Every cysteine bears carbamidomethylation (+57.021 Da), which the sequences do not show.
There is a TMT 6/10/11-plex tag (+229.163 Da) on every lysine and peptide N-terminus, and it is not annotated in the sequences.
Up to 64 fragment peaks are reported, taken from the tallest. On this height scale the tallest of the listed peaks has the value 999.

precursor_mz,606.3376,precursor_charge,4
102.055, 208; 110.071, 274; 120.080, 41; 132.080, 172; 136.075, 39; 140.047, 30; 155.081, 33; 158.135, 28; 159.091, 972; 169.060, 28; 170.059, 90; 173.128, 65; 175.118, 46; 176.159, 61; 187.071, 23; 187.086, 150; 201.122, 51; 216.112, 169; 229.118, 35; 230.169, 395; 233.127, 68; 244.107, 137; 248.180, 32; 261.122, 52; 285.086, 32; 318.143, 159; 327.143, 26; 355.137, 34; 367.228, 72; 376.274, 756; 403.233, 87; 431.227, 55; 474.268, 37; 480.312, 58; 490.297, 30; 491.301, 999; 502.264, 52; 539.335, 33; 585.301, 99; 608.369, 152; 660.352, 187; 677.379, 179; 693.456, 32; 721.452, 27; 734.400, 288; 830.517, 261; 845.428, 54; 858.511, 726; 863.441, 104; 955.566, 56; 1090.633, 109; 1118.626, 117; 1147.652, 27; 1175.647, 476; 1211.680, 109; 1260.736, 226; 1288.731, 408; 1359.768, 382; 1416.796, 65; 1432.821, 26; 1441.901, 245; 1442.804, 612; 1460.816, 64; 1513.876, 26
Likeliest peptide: HIQLHPYGLATVEGWDK
Chance of being right: 99%
Modified residues: only the fixed ones
Precursor error: +0.1 ppm
Protein: UspA domain-containing protein (NEMVEDRAFT_v1g237392, A7SNQ5)
Protein positions: 50-66
Order not fixed by the main ion series: none
Assignments:
376.274,y1
491.301,y2
677.379,y3
734.400,y4
863.441,y5
367.228,b1
480.312,b2
608.369,b3
721.452,b4
858.511,b5
955.566,b6
1118.626,b7
1175.647,b8
1288.731,b9
1359.768,b10
1460.816,b11
660.352,y3-17
845.428,y5-18
1442.804,b11-18
693.456,a4
830.517,a5
1090.633,a7
1147.652,a8
1260.736,a9
1432.821,a11
169.060,internal-EG-18
173.128,internal-TV-28
187.071,internal-EG
201.122,internal-TV
216.112,internal-GW-28
229.118,internal-VE
233.127,internal-PY-28
244.107,internal-GW
261.122,internal-PY
318.143,internal-PYG
431.227,internal-PYGL
502.264,internal-PYGLA
102.055,immonium E
110.071,immonium H
136.075,immonium Y
159.091,immonium W
230.169,cleaved tag

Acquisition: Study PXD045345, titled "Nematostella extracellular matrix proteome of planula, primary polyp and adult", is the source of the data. Organism of origin: Nematostella vectensis. The sample: material: decellularized mesoglea (extracellular matrix). Digestion enzyme: trypsin. Spectra from Q Exactive.